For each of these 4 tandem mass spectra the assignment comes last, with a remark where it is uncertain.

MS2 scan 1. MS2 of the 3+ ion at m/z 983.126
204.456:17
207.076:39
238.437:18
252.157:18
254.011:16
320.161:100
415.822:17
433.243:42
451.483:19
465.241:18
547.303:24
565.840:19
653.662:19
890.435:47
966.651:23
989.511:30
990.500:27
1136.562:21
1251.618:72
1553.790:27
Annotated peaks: 547.303 is y5, 890.435 is y8, 989.511 is y9, 1136.562 is y10, 1251.618 is y11, 207.076 is b1, 320.161 is b2, 433.243 is b3
Interpretation: [Carbamyl]-YIITTC[Carbamidomethyl]MDPWATSIDFVDDLGAIMR (0.40); other (0.60)

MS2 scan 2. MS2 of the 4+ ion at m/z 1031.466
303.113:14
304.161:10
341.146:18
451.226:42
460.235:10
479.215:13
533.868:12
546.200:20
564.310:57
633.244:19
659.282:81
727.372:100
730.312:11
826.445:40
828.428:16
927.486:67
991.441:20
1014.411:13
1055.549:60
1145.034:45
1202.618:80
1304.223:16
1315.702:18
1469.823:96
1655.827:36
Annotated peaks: 304.161 is y2, 451.226 is y3, 564.310 is y4, 727.372 is y5, 826.445 is y6, 927.486 is y7, 1055.549 is y8, 1202.618 is y9, 1315.702 is y10, 1655.827 is y13, 828.428 is y13²⁺, 303.113 is b2, 546.200 is b4, 659.282 is b5, 730.312 is b6, 991.441 is b8, 341.146 is internal PQD, 633.244 is internal PFNC[Carbamidomethyl]N
Interpretation: [Carbamyl]-MQENIANFLNAC[Carbamidomethyl]QEEPFNC[Carbamidomethyl]NPQDLFQTVYLFER (0.40); other (0.60)

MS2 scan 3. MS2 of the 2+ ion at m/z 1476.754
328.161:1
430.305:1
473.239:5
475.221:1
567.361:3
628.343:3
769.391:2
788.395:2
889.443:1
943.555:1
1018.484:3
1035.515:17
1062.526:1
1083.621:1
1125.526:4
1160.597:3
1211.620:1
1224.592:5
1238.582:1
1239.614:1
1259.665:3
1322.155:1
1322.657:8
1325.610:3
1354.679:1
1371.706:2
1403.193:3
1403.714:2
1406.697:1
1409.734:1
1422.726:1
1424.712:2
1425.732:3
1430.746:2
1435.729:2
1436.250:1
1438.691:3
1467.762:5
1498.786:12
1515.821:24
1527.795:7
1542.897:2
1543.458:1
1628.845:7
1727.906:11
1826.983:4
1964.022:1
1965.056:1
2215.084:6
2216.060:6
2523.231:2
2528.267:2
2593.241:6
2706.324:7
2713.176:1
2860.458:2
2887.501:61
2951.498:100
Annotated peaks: 430.305 is y4, 567.361 is y5, 1083.621 is y10, 1430.746 is y13, 1527.795 is y14, 1628.845 is y15, 1727.906 is y16, 1826.983 is y17, 1964.022 is y18, 475.221 is b4, 1125.526 is b10, 1224.592 is b11, 1424.712 is b13, 2593.241 is b24, 2706.324 is b25, 1403.193 is b26²⁺, 1160.597 is b11-CH4SO, 1259.665 is b12-CH4SO, 1406.697 is b13-H2O, 2951.498 is prec
Interpretation: M[Oxidation]VEVLAEEAHVVTPMSEFAGQIHAIVK with an M+1 precursor (0.99)
Chemical formula: C131H211N33O40S2
Calculated monoisotopic mass: 2950.4933 Da
Share of listed intensity explained: 47%
Backbone bonds with an ion: 13 of 26

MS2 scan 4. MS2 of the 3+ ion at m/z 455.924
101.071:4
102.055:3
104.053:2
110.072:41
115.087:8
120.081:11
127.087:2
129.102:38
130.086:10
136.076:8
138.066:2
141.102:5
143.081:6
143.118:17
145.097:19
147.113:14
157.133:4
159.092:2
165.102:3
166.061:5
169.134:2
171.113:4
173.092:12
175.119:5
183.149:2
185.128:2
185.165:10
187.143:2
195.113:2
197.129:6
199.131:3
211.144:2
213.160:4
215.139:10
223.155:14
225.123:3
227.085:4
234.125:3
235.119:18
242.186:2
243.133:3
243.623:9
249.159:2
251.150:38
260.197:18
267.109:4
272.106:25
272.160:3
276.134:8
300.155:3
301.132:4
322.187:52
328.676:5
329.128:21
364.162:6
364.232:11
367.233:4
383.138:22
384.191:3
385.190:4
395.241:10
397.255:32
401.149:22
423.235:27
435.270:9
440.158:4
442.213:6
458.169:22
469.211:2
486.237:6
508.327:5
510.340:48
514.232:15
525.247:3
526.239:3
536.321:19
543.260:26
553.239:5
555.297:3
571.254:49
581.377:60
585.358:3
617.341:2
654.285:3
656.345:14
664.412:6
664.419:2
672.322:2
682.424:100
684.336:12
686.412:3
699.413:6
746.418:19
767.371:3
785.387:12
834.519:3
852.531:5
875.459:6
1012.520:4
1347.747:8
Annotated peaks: 147.113 is y1, 260.197 is y2, 397.255 is y3, 199.131 is y3²⁺, 510.340 is y4, 581.377 is y5, 682.424 is y6, 852.531 is y8, 272.106 is b2, 401.149 is b3, 514.232 is b4, 571.254 is b5, 684.336 is b6, 785.387 is b7, 129.102 is y1-H2O, 130.086 is y1-NH3, 242.186 is y2-H2O, 664.412 is y6-H2O, 834.519 is y8-H2O, 383.138 is b3-H2O, 553.239 is b5-H2O, 767.371 is b7-H2O, 384.191 is b7-H2O²⁺, 486.237 is a4, 543.260 is a5, 656.345 is a6, 143.118 is internal IG-CO, 145.097 is internal TA-CO, 157.133 is internal AL-CO, 171.113 is internal IG, 173.092 is internal TA, 185.128 is internal AL, 187.143 is internal IT-CO, 197.129 is internal IT-H2O, 215.139 is internal IT, 223.155 is internal LH-CO, 225.123 is internal EI-H2O, 243.133 is internal EI, 251.150 is internal LH, 272.160 is internal GIT, 300.155 is internal EIG, 322.187 is internal ALH, 364.232 is internal LHI, 423.235 is internal TALH, 435.270 is internal ALHI, 102.055 is imm(E), 110.072 is imm(H)
Interpretation: C[Pyro-carbamidomethyl]KEIGITALHIK (0.75); other (0.25)

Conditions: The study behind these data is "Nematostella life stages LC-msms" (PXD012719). Source organism: Nematostella vectensis. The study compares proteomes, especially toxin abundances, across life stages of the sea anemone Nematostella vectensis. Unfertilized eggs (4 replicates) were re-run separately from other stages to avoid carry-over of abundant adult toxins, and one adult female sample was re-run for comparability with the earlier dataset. Digestion was done with trypsin. Analysis was carried out on Q Exactive. The peak lists were processed by MaxQuant, which moves fragments of known charge to their 1+ m/z.